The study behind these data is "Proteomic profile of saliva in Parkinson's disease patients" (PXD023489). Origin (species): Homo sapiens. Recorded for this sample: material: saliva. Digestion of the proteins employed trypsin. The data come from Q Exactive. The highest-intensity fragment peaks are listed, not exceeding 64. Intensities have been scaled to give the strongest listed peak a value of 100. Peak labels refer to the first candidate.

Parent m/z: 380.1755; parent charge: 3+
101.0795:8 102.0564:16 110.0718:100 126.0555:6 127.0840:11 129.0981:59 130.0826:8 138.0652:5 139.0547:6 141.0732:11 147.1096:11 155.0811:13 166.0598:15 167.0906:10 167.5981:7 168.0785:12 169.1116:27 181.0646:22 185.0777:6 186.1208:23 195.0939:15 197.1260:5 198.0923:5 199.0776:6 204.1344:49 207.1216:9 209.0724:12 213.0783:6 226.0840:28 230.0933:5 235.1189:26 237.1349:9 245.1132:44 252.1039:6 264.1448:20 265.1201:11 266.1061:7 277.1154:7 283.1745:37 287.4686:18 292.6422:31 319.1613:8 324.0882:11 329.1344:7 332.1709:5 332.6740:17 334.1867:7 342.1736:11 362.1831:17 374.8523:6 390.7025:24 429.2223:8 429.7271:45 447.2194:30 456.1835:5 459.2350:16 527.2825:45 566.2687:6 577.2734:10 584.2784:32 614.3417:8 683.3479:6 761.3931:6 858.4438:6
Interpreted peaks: 204.1344 (y(2) +GK); 319.1613 (y(3) +D); 447.2194 (y(5) +GA); 584.2784 (y(6) +H); 292.6422 (y(6)^2+); 683.3479 (y(7) +V); 342.1736 (y(7)^2+); 390.7025 (y(8)^2+ +P); 566.2687 (y(6)-H2O); 226.0840 (b(2)-H2O); 102.0564 (a(1)); 334.1867 (int. PVH); 577.2734 (int. PVHGAD); 110.0718 (imm H)
Interpretation: ENDPVHGADGK
Assignment confidence: 0.99
Competing matches: none
Modified residues: none | Molecular formula: C46H71N15O19 | Calculated mass: 1137.5051 Da | Mass error: -0.3 ppm | Backbone bonds with an ion: 6 of 10 | From protein: Serine protease inhibitor Kazal-type 5 (SPINK5, Q9NQ38) | Protein positions: 933-943 | Neutral mass: 1137.505 Da | Order not fixed by the main ion series: E1-D3, G7-A8, G10-K11